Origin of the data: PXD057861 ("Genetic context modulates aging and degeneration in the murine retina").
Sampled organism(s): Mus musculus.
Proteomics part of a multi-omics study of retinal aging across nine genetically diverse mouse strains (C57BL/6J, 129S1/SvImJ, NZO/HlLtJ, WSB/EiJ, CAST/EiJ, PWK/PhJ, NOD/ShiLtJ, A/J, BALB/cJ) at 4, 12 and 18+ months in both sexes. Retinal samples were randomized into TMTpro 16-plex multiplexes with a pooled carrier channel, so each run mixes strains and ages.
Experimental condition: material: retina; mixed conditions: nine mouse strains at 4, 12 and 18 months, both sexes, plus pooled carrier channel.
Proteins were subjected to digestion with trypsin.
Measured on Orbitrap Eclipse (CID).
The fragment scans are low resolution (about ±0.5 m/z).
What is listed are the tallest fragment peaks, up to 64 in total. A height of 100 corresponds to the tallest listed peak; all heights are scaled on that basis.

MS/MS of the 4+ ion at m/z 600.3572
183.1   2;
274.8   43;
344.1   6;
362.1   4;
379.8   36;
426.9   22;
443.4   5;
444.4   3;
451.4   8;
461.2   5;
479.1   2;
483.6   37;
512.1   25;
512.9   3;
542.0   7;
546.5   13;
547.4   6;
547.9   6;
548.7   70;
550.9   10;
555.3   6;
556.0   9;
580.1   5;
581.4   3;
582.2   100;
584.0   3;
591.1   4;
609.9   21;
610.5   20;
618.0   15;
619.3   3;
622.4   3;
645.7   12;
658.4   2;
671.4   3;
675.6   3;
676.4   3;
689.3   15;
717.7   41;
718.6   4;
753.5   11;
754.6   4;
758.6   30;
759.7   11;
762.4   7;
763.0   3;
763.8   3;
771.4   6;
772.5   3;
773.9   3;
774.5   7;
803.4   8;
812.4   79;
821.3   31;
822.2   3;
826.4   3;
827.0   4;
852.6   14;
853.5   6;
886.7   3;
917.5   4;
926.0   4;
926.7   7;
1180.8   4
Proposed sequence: (tmtpro)-LFGMVLGSAPYTVPLPK(tmtpro)
Assignment confidence: 99%
Molecular formula: C102[13C]14H186N20[15N]4O27S; Explained intensity: 76%; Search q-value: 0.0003; Source protein: MICOS complex subunit Mic60 (Immt, Q8CAQ8); Protein's organism: Mus musculus; Residues the ladder does not order: L1-G3, P10-V13, P14-L15
Annotation:
y1	451.4
y2	548.7
y2^2	274.8
y4	758.6
y4^2	379.8
y8^2	609.9
y9^2	645.7
y10^2	689.3
y11^2	717.7
y12^2	773.9
b3	622.4
b4	753.5
b5	852.6
b5^2	426.9
b6^2	483.6
b7^2	512.1
b9	1180.8
b13^2	821.3
b8-18^2	546.5
b9-18^2	582.2
b13-18^2	812.4
b4 M+1	754.6
y4 M+1	759.7
b5 M+1	853.5